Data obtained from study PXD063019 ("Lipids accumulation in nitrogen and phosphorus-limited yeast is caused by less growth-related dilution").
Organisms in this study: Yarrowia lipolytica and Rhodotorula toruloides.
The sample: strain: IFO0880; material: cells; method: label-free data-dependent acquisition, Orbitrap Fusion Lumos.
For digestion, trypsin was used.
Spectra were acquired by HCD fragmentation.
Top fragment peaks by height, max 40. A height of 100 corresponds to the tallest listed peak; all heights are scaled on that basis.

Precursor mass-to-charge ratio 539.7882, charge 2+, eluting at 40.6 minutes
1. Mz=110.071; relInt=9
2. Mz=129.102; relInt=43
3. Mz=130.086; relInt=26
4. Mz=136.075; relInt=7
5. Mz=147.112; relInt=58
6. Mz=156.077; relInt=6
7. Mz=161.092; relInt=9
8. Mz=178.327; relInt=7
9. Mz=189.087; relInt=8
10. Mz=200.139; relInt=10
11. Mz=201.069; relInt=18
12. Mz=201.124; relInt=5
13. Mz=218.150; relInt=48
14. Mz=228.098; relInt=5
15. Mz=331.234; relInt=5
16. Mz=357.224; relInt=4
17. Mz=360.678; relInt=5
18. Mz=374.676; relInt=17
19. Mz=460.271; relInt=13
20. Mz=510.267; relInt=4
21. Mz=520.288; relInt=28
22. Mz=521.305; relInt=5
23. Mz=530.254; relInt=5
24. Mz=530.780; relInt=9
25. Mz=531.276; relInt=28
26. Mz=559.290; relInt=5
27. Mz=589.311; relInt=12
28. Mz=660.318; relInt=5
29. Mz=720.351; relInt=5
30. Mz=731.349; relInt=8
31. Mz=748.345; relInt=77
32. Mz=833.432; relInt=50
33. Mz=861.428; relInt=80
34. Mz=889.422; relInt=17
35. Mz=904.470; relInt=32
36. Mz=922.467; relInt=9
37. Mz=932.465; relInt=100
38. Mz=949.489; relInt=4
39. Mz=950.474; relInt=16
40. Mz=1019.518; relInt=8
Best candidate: RSIYC[Nethylmaleimide]IAK
Match confidence: 99%
Next best: none
Chemical formula: C48H79N13O13S
Cleavages seen: 6 of 7
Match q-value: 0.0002
Neutral mass: 1077.562 Da
Assigned peaks: {"129.10": "y1-H2O", "130.09": "y1-NH3", "136.08": "imm(Y)", "147.11": "y1", "200.14": "y2-H2O", "201.12": "y2-NH3", "218.15": "y2", "331.23": "y3", "357.22": "b3", "374.68": "b5²⁺", "520.29": "b4", "530.78": "precursor-H2O²⁺", "531.28": "precursor-NH3²⁺", "559.29": "y4", "720.35": "a5", "748.35": "b5", "833.43": "a6", "861.43": "b6", "904.47": "a7", "922.47": "y7", "932.47": "b7"}